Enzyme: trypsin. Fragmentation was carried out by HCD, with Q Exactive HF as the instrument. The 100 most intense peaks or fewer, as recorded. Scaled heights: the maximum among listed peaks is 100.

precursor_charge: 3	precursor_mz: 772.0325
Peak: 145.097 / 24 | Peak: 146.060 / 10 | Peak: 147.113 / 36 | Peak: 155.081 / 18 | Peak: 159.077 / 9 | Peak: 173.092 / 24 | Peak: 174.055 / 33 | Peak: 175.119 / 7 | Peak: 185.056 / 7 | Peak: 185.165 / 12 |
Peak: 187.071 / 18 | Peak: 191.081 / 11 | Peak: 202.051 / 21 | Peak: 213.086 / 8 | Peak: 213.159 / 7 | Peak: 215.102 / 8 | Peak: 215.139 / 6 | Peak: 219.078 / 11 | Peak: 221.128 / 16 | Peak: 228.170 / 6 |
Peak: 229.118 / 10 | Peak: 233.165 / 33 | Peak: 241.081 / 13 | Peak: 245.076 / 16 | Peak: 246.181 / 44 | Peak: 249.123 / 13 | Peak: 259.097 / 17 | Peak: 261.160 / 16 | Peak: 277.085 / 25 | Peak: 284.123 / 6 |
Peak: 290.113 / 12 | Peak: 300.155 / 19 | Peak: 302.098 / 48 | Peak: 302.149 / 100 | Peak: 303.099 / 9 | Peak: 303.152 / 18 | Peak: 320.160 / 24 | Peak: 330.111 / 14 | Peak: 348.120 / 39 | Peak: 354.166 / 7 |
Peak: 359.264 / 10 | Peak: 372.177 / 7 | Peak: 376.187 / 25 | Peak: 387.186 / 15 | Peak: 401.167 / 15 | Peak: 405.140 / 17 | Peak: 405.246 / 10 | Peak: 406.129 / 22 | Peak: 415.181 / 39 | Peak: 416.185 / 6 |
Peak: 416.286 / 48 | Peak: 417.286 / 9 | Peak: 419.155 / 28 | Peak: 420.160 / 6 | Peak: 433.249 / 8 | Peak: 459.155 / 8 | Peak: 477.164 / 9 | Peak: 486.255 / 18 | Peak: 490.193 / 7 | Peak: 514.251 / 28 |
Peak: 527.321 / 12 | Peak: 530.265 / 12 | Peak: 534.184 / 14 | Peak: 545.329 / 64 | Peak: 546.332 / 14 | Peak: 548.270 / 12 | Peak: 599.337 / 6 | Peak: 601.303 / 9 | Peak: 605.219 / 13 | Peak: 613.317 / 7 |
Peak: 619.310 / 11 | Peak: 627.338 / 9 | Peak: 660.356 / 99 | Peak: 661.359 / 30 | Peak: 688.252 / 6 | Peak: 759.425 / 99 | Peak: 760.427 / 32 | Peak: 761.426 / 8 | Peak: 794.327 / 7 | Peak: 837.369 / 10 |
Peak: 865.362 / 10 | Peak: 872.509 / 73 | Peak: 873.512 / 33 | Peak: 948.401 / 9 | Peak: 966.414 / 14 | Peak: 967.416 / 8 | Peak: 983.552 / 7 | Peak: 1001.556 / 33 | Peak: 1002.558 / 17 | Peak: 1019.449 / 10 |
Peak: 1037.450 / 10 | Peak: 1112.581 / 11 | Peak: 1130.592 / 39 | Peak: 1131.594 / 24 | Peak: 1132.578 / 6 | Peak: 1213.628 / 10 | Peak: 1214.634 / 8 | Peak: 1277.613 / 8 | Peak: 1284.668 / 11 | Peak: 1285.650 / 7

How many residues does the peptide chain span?
Residue count: 20.

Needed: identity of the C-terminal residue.
K (lysine).

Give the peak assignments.
147.113  y1
246.181  y2
359.264  y3
416.286  y4
545.329  y5
660.356  y6
759.425  y7
872.509  y8
1001.556  y9
1130.592  y10
1277.613  y11
173.092  b2
320.160  b3
433.249  b4
548.270  b5
619.310  b6
837.369  b7
966.414  b8
1037.450  b9
228.170  y2-18
527.321  y5-18
1112.581  y10-18
1213.628  y11-64
1284.668  y12-64
155.081  b2-18
302.149  b3-18
530.265  b5-18
601.303  b6-18
948.401  b8-18
1019.449  b9-18
145.097  a2
159.077  internal-DA-28
185.165  internal-LV-28
187.071  internal-DA
213.159  internal-LV
215.102  internal-VD
219.078  internal-AM[Oxidation]
221.128  internal-TF-28
229.118  internal-LD
233.165  internal-FL-28
245.076  internal-DE
249.123  internal-TF
261.160  internal-FL
277.085  internal-M[Oxidation]E
290.113  internal-AW[Dioxidation]
300.155  internal-LDA
302.098  internal-DEG
330.111  internal-W[Dioxidation]E-18
348.120  internal-W[Dioxidation]E
354.166  internal-EEL-18
372.177  internal-EEL
376.187  internal-FLD
401.167  internal-VDEG
405.140  internal-DAW[Dioxidation]
406.129  internal-M[Oxidation]EE
415.181  internal-DEGL
419.155  internal-AW[Dioxidation]E
477.164  internal-EAM[Oxidation]E
490.193  internal-AW[Dioxidation]EA
534.184  internal-DAW[Dioxidation]E
303.099  internal-DEG 13C
303.152  b3-18 13C
416.185  internal-DEGL 13C
417.286  y4 13C
420.160  internal-AW[Dioxidation]E 13C
546.332  y5 13C
661.359  y6 13C
760.427  y7 13C
761.426  y7 13C2
873.512  y8 13C
967.416  b8 13C
1002.558  y9 13C
1131.594  y10 13C
1214.634  y11-64 13C

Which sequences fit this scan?
- ATFLDAW[Dioxidation]EAM[Oxidation]EELVDEGLVK (confidence 0.90)

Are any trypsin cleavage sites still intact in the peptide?
It has none.

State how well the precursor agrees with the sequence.
Expected m/z 772.0314; deviation +1.5 ppm.

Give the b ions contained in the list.
b2, b3, b4, b5, b6, b7, b8 and b9.

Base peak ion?
At m/z 302.149: b3-18, corresponding to the first 3 residues (ATF), charge 1+ after loss of water.